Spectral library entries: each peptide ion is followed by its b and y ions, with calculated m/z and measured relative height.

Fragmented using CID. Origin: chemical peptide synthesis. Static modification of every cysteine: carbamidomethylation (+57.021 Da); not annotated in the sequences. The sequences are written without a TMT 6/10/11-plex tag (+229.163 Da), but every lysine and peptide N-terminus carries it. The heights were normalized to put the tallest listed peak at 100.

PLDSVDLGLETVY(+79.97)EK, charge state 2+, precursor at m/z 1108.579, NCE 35
376.2757 17.00 y1
440.3070 7.00 b2
505.3183 8.00 y2
555.3340 79.00 b3
624.3098 4.00 y8(2+)
642.3660 13.00 b4
741.4344 17.00 b5
748.3480 26.00 y3
787.8995 4.00 y11(2+)
831.4155 1.00 y12(2+)
847.4164 11.00 y4
856.4614 100.00 b6
888.9290 1.00 y13(2+)
945.4709 3.00 y14(2+)
948.4641 31.01 y5
969.5454 35.01 b7
1026.5669 20.00 b8
1077.5067 15.00 y6
1139.6510 18.99 b9
1190.5907 9.00 y7
1247.6122 34.01 y8
1268.6936 23.00 b10
1360.6963 64.01 y9
1369.7412 8.00 b11
1468.8097 8.00 b12
1475.7233 18.01 y10
1574.7916 5.00 y11
1661.8236 40.99 y12
1711.8394 3.00 b13
1776.8506 4.00 y13
1840.8818 7.00 b14
1889.9347 2.00 y14

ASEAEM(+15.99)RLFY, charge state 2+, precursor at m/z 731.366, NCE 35
517.2819 33.33 b3
640.8290 33.33 b9(2+)
717.3616 100.00 b5
745.3702 33.33 y5

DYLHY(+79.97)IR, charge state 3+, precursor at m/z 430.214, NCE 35
175.1190 4.00 y1
288.2030 18.01 y2
334.6494 100.00 y4(2+)
345.1971 35.01 b1
379.7054 35.01 b4(2+)
391.1915 8.00 y5(2+)
472.7231 22.00 y6(2+)
501.2202 17.00 b5(2+)
508.2605 43.99 b2
531.2327 87.01 y3
557.7622 5.00 b6(2+)
621.3445 73.00 b3
668.2916 36.01 y4
758.4034 2.00 b4

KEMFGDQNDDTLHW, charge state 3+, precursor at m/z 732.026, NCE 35
342.1561 12.00 y2
358.7390 3.00 b2(2+)
424.2592 3.00 b3(2+)
455.2401 1.00 y3
497.7934 3.00 b4(2+)
526.3041 2.00 b5(2+)
556.2878 5.00 y4
583.8176 28.00 b6(2+)
587.4281 1.00 b1
647.8469 7.00 b7(2+)
671.3148 5.00 y5
704.8684 5.00 b8(2+)
716.4707 2.00 b2
762.3818 31.01 b9(2+)
819.8953 56.01 b10(2+)
847.5112 1.00 b3
870.4192 58.01 b11(2+)
926.9612 100.00 b12(2+)
994.5796 2.00 b4
995.4907 5.00 b13(2+)
1028.4432 2.00 y8
1166.6281 3.00 b6

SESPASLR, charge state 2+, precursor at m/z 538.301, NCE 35
175.1190 41.99 y1
223.6397 2.00 y4(2+)
272.1661 4.00 y5(2+)
288.2030 8.00 y2
317.2022 21.00 b1
375.2350 6.00 y3
380.2034 3.00 y7(2+)
446.2448 96.00 b2
533.2769 6.00 b3
543.3250 20.00 y5
630.3297 100.00 b4
701.3668 79.00 b5
759.3995 28.00 y7
788.3987 96.00 b6
901.4828 52.98 b7

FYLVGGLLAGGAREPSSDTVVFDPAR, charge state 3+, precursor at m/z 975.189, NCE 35
343.2088 15.00 y3
377.2386 2.00 b1
540.3019 2.00 b2
605.3042 1.00 y5
653.3860 4.00 b3
752.4544 8.00 b4
803.4410 2.00 y7
809.4759 2.00 b5
817.4668 4.00 b14(2+)
866.4974 2.00 b6
880.9318 2.00 y17(2+)
904.4887 11.00 y8
909.5092 1.00 b16(2+)
979.5814 1.00 b7
1010.5387 23.00 b18(2+)
1058.0450 2.00 y21(2+)
1086.5558 7.00 y22(2+)
1092.6655 3.00 b8
1106.5476 1.00 y10
1110.5967 6.00 b20(2+)
1136.0901 3.00 y23(2+)
1160.1310 6.00 b21(2+)
1163.7026 2.00 b9
1192.6321 2.00 y24(2+)
1193.5797 3.00 y11
1233.6652 4.00 b22(2+)
1274.1637 4.00 y25(2+)
1291.1786 100.00 b23(2+)
1348.7826 3.00 b12
1375.2235 2.00 b25(2+)
1419.6750 2.00 y13

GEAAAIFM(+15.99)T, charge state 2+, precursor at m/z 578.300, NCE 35
267.1009 11.11 y2
414.1693 61.10 y3
416.2343 1.11 b2
487.2714 2.22 b3
527.2534 10.00 y4
558.3085 6.67 b4
598.2905 4.45 y5
629.3456 17.78 b5
669.3276 2.22 y6
742.4297 100.00 b6
889.4981 34.45 b7

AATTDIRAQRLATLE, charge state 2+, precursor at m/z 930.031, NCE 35
301.2073 3.00 b1
372.2444 4.00 b2
473.2921 4.00 b3
574.3398 4.00 b4
585.8513 25.00 y10(2+)
643.3647 2.00 y11(2+)
657.3780 7.00 b10(2+)
689.3668 100.00 b5
693.8886 1.00 y12(2+)
702.4145 3.00 y6
713.9200 2.00 b11(2+)
744.4125 2.00 y13(2+)
749.4386 5.00 b12(2+)
779.9310 3.00 y14(2+)
799.9624 5.00 b13(2+)
802.4508 4.00 b6
830.4730 3.00 y7
856.5045 27.00 b14(2+)
901.5101 11.00 y8
958.5519 5.00 b7
1057.6113 1.00 y9
1157.6476 2.00 b9
1170.6953 64.99 y10
1285.7223 1.00 y11

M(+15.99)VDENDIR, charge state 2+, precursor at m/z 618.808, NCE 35
175.1190 1.11 y1
288.2030 100.00 y2
377.2056 1.11 b1
476.2740 1.11 b2
517.2729 4.44 y4
591.3010 12.22 b3
646.3155 22.22 y5
720.3436 4.44 b4
761.3424 1.11 y6
860.4108 2.22 y7
949.4135 77.78 b6
1062.4974 3.33 b7

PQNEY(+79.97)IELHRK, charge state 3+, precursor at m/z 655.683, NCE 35
188.6415 2.00 y1(2+)
266.6920 6.00 y2(2+)
327.2230 6.00 b1
335.2215 18.99 y3(2+)
376.2757 64.99 y1
391.7635 87.99 y4(2+)
455.2816 17.00 b2
456.2849 10.00 y5(2+)
512.8269 13.00 y6(2+)
532.3768 11.00 y2
569.3245 21.00 b3
634.3417 100.00 y7(2+)
669.4357 10.00 y3
698.3671 38.99 b4
717.3368 10.00 b9(2+)
755.8845 52.98 y9(2+)
782.5198 7.00 y4
795.3874 33.01 b10(2+)
819.9138 30.00 y10(2+)
911.5624 7.00 y5
941.3967 14.00 b5
1024.6465 7.00 y6
1054.4808 6.00 b6
1183.5234 32.01 b7
1267.6761 2.00 y7
1296.6074 9.00 b8
1433.6664 2.00 b9

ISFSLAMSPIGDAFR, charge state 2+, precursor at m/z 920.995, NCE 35
322.1874 2.00 y2
343.2543 33.01 b1
393.2245 81.01 y3
430.2863 30.00 b2
431.7245 3.00 y8(2+)
508.2514 4.00 y4
565.2729 11.00 y5
577.3547 29.00 b3
589.3054 3.00 y11(2+)
632.8214 4.00 y12(2+)
664.3867 56.98 b4
678.3569 3.00 y6
706.3556 2.00 y13(2+)
749.8716 17.00 y14(2+)
775.4097 60.01 y7
777.4708 64.99 b5
848.5079 100.00 b6
862.4418 62.99 y8
979.5484 64.01 b7
993.4822 58.01 y9
1064.5193 72.02 y10
1066.5804 70.02 b8
1163.6332 1.00 b9
1177.6034 34.01 y11
1264.6354 60.01 y12
1276.7173 14.00 b10
1333.7388 4.00 b11
1411.7039 30.00 y13
1448.7656 72.02 b12
1498.7358 93.02 y14
1519.8027 8.00 b13
1666.8712 13.00 b14

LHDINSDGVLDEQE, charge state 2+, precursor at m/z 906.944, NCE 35
276.1190 3.00 y2
343.2543 3.00 b1
405.1616 2.00 y3
480.3132 7.00 b2
512.7667 5.00 b7(2+)
520.1885 5.00 y4
541.2774 25.00 b8(2+)
590.8116 33.01 b9(2+)
595.3401 23.00 b3
633.2726 13.00 y5
647.3536 14.00 b10(2+)
704.8671 60.99 b11(2+)
708.4242 21.00 b4
732.3410 2.00 y6
769.3884 48.00 b12(2+)
789.3625 15.00 y7
822.4671 18.01 b5
833.4177 100.00 b13(2+)
909.4991 1.00 b6
991.4214 5.00 y9
1024.5261 52.98 b7
1081.5476 10.00 b8
1105.4644 6.00 y10
1180.6160 58.01 b9
1218.5485 3.00 y11
1293.7001 42.99 b10
1333.5754 2.00 y12
1408.7269 24.00 b11
1470.6343 2.00 y13
1537.7695 13.00 b12

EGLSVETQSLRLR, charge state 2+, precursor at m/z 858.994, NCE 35
288.2030 4.00 y2
359.2128 12.00 b1
416.2343 8.00 b2
501.7882 20.00 y8(2+)
529.3184 16.00 b3
616.3503 16.00 b4
644.4202 4.00 y5
679.8912 100.00 y12(2+)
715.4188 28.00 b5
772.4788 43.99 y6
844.4614 52.00 b6
873.5265 28.00 y7
945.5090 12.00 b7
1002.5691 4.00 y8
1073.5676 12.00 b8
1101.6375 4.00 y9
1188.6696 8.00 y10
1273.6837 4.00 b10
1358.7750 8.00 y12
1429.7848 8.00 b11
1542.8689 16.00 b12

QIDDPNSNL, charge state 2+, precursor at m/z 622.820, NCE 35
246.1448 14.28 y2
333.1768 4.08 y3
358.2288 6.12 b1
447.2198 4.08 y4
471.3128 16.32 b2
544.2725 34.69 y5
586.3398 34.69 b3
659.2995 12.24 y6
701.3668 100.00 b4
774.3264 6.12 y7
798.4195 4.08 b5
887.4105 4.08 y8
912.4624 26.54 b6
999.4944 40.82 b7
1113.5374 2.04 b8